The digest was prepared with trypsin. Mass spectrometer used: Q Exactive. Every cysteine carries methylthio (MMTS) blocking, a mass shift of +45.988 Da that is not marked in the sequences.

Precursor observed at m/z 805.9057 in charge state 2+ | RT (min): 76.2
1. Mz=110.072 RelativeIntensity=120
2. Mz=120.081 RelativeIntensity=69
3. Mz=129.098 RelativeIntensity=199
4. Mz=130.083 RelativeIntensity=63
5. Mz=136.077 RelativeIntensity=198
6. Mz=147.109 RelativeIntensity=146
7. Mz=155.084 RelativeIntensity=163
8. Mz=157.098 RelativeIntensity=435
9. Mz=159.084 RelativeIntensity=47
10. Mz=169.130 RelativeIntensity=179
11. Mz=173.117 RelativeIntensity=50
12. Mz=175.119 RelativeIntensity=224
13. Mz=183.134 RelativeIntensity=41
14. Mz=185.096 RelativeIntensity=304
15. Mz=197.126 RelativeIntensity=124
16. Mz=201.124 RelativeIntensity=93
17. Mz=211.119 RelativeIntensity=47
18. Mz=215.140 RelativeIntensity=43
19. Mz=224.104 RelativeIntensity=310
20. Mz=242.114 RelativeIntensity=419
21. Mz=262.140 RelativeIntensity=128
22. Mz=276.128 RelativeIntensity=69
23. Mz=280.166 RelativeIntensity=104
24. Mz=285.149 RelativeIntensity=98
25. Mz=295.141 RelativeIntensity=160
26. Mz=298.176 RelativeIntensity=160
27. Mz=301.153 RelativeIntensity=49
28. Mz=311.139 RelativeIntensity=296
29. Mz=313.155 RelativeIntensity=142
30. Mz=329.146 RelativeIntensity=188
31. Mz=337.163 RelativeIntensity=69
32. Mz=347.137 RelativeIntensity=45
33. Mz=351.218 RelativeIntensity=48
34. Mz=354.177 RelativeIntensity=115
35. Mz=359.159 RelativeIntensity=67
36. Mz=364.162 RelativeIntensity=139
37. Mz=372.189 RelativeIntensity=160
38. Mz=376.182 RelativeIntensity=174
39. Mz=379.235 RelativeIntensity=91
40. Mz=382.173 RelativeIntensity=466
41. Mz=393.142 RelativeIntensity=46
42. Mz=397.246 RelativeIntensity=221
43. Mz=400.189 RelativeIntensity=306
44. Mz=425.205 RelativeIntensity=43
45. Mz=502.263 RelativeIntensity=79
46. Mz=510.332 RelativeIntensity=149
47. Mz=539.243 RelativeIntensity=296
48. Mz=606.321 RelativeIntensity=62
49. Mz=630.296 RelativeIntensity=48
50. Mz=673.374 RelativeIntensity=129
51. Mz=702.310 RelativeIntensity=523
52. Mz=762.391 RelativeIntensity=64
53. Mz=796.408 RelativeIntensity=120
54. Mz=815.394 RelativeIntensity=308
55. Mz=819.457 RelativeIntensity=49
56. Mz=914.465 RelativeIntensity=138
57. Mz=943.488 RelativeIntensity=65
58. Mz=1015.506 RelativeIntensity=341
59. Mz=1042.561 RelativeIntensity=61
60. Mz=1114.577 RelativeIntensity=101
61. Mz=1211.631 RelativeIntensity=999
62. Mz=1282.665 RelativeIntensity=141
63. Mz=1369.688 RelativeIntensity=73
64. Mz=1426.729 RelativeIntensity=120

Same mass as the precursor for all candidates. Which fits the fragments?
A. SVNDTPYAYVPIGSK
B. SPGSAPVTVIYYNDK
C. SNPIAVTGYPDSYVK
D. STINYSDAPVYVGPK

Answer: B

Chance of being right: 0.99
Explained peaks:
136.077  imm(Y)
157.098  a2+
185.096  b2+
201.124  int VT
224.104  b3-H2O+
242.114  b3+
262.140  y2+
280.166  int PVT-H2O
298.176  int PVT
301.153  a4+
311.139  b4-H2O+
329.146  b4+
359.159  y3-NH3+
372.189  a5+
376.182  y3+
382.173  b5-H2O+
393.142  int YND
397.246  int PVTV
400.189  b5+
510.332  int PVTVI
539.243  y4+
606.321  y10++
702.310  y5+
762.391  y14++
796.408  b9+
815.394  y6+
914.465  y7+
1015.506  y8+
1114.577  y9+
1211.631  y10+
1282.665  y11+
1369.688  y12+
1426.729  y13+